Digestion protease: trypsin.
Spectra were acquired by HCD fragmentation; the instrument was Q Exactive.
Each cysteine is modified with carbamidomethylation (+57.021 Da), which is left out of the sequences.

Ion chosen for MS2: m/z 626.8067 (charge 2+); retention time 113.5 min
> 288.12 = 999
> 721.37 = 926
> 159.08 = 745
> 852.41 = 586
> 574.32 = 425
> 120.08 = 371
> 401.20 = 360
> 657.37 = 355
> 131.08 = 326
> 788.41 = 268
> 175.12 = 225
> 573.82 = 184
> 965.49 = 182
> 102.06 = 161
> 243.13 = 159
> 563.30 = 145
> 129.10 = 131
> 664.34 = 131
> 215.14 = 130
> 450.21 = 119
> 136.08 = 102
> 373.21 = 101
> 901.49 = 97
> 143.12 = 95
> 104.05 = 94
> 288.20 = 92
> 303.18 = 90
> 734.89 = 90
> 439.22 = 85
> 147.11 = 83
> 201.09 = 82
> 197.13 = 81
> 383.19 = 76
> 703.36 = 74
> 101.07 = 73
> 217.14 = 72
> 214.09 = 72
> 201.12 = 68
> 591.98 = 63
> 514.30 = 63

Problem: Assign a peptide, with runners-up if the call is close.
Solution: {"SAELMGTLM(ox)QR": "99%"}

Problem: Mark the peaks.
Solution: imm(Q) (101.07); imm(E) (102.06); imm(M) (104.05); a2 (131.08); b2 (159.08); y1 (175.12); int(TL-H2O) (197.13); int(AE) (201.09); int(TL) (215.14); int(EL) (243.13); b3 (288.12); y2 (303.18); a4 (373.21); b4-H2O (383.19); b4 (401.20); y3 (450.21); y4 (563.30); y6-CH4SO (657.37); y5 (664.34); y6-H2O (703.36); y6 (721.37); y7-CH4SO (788.41); y7 (852.41); y8-CH4SO (901.49); y8 (965.49)

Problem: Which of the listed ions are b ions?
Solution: b2, b3 and b4.

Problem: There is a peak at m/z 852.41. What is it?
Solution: The peak at m/z 852.41 comes from y7, that is, the last 7 residues (MGTLMQR), charge 1+.